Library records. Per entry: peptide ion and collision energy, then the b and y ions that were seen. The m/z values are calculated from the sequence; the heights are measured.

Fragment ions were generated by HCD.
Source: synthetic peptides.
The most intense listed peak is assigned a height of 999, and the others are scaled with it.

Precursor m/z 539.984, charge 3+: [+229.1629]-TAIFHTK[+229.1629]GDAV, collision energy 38
118.0863	40	y1
331.2179	60	b1
400.2368	210	b5^2+
402.2550	410	b2
450.7607	160	b6^2+
478.7718	110	y7^2+
515.3391	879	b3
552.3060	40	y8^2+
662.4075	999	b4
715.4138	60	b9^2+
718.4297	240	y5
819.4774	430	y6
956.5363	90	y7
1103.6046	30	y8

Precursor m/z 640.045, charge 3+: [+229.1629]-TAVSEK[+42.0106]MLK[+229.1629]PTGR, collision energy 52
175.1190	549	y1
232.1404	180	y2
331.2179	689	b1
333.1881	70	y3
402.2550	999	b2
430.2408	579	y4
501.3234	559	b3
588.3555	260	b4
601.3680	40	y8^2+
709.4053	20	y10^2+
717.3980	230	b5
787.4988	40	y5
887.5035	180	b6
900.5828	40	y6
1018.5441	50	b7
1031.6233	40	y7
1201.7289	20	y8
1417.8035	20	y10

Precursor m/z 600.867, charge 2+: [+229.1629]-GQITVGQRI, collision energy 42
132.1019	69	y1
287.1917	448	b1
288.2030	138	y2
415.2502	999	b2
416.2616	207	y3
473.2831	138	y4
528.3343	655	b3
535.3194	172	b8^2+
572.3515	103	y5
629.3820	896	b4
673.3992	207	y6
728.4504	241	b5
785.4719	207	b6
786.4832	172	y7
913.5305	103	b7
914.5418	138	y8

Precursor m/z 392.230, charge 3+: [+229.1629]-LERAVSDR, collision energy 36
175.1190	999	y1
290.1459	40	y2
314.7026	110	b3^2+
343.2543	170	b1
350.2212	40	b4^2+
352.1959	90	y6^2+
377.1779	260	y3
399.7554	40	b5^2+
416.7172	40	y7^2+
443.2714	40	b6^2+
472.2969	150	b2
476.2463	140	y4
500.7849	180	b7^2+
547.2834	200	y5